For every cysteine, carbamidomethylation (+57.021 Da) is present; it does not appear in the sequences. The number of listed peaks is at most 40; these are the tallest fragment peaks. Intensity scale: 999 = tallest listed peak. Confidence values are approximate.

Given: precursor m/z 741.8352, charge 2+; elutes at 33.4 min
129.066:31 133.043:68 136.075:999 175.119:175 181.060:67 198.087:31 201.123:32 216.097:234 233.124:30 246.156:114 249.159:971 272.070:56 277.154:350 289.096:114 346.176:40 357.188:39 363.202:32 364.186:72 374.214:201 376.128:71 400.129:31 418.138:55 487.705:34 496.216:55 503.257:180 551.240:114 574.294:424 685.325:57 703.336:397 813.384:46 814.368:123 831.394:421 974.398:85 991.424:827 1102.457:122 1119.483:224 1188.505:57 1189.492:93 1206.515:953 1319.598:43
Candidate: YLSQCQEAEQAR
Confidence in the match: 99%
Modifications: only the fixed ones
Elemental formula: C60H95N19O23S
Calculated mass: 1481.6569 Da
Error: -0.7 ppm
Cleavages seen: 11 of 11
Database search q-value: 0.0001
Protein's organism: Homo sapiens
Precursor neutral mass: 1481.656 Da
Stretches of unproven order: none
Peak labels: 175.119 = y1, 246.156 = y2, 374.214 = y3, 503.257 = y4, 574.294 = y5, 703.336 = y6, 831.394 = y7, 991.424 = y8, 496.216 = y8++, 1119.483 = y9, 1206.515 = y10, 1319.598 = y11, 277.154 = b2, 364.186 = b3, 357.188 = y3-NH3, 685.325 = y6-H2O, 813.384 = y7-H2O, 814.368 = y7-NH3, 974.398 = y8-NH3, 487.705 = y8-NH3++, 1102.457 = y9-NH3, 551.240 = y9-H2O++, 1188.505 = y10-H2O, 1189.492 = y10-NH3, 346.176 = b3-H2O, 249.159 = a2, 198.087 = internal SQ-H2O, 201.123 = internal LS, 216.097 = internal SQ, 289.096 = internal QC, 376.128 = internal SQC, 400.129 = internal CQE-H2O, 418.138 = internal CQE, 133.043 = imm(C(cam)), 136.075 = imm(Y)

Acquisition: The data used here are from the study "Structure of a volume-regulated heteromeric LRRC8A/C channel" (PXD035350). The study covers Homo sapiens and Mus musculus. Affinity-purified complexes digested with iST kit, heavy peptides spiked in; nanoUPLC C18 column, 60 min gradient, Orbitrap Exploris 480 in PRM mode and DDA. The peptides result from digestion with trypsin. Run on Orbitrap Exploris 480.